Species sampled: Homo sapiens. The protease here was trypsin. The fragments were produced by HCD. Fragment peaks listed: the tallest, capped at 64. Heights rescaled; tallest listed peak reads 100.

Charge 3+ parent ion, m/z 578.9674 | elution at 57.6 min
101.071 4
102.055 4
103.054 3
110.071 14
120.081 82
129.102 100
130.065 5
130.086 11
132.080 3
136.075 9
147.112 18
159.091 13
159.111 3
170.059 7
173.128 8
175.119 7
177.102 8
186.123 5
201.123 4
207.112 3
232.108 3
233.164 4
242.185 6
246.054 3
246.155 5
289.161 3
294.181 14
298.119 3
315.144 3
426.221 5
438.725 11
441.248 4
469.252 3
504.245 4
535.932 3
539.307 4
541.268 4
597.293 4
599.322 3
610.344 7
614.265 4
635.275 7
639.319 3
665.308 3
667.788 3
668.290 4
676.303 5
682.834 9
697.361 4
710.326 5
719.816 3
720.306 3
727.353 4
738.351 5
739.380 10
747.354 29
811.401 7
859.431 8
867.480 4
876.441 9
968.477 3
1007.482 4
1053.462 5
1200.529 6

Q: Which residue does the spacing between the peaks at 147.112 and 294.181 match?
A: The step is 147.069; phenylalanine (F) has residue mass 147.068 and matches it.

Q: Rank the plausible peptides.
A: {"LKESFRDPYSAFFK": 0.99}

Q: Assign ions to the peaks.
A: 102.055 is E immonium, 120.081 is F immonium, 129.102 is y1-H2O, 130.086 is y1-NH3, 136.075 is Y immonium, 147.112 is y1, 242.185 is b2, 294.181 is y2, 441.248 is y3, 541.268 is y13³⁺, 599.322 is y5, 639.319 is y10²⁺, 682.834 is y11²⁺, 738.351 is y12-H2O²⁺, 747.354 is y12²⁺, 811.401 is y13²⁺, 859.431 is y7
Further peaks fit a co-eluting peptide: WQQGNIFSC[Carbamidomethyl]SVMHEALHNR, charge 4, m/z 579.27; its peaks: 175.119 is y1, 289.161 is y2, 315.144 is b2, 426.221 is y3, 539.307 is y4, 610.344 is y5, 614.265 is b5, 727.353 is b6, 739.380 is y6, 876.441 is y7, 1007.482 is y8